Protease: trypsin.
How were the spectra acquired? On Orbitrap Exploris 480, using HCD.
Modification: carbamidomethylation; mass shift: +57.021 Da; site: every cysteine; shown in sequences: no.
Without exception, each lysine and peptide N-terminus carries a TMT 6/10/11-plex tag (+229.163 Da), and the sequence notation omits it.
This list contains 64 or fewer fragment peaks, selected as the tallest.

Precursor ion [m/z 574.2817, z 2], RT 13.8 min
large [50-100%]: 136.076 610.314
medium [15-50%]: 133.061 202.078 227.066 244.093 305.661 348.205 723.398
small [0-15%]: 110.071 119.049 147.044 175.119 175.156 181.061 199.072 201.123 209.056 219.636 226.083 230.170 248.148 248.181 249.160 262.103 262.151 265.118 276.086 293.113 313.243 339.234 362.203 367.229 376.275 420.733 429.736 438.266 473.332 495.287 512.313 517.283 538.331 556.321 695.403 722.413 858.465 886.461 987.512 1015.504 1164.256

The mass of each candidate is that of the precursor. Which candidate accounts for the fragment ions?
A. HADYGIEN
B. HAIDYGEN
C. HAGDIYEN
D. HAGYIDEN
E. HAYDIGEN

Final answer: C, HAGDIYEN. Compare the matched b and y ions: 6 for A, 6 for B, 11 for C, 7 for D and 6 for E.

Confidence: 0.99
Annotation: b4 at 610.314; Imm-Y at 136.076; b4^2+ at 305.661; b5 at 723.398; y1 at 133.061; y2-H2O at 244.093; b1 at 367.229; b6 at 886.461; tag ion at 230.170; b5^2+ at 362.203; internal-YE-CO at 265.118; a5 at 695.403; internal-YE at 293.113; a6 at 858.465; b2 at 438.266; Imm-H at 110.071; b3 at 495.287; b7 at 1015.504; a1 at 339.234; a7 at 987.512; y2 at 262.103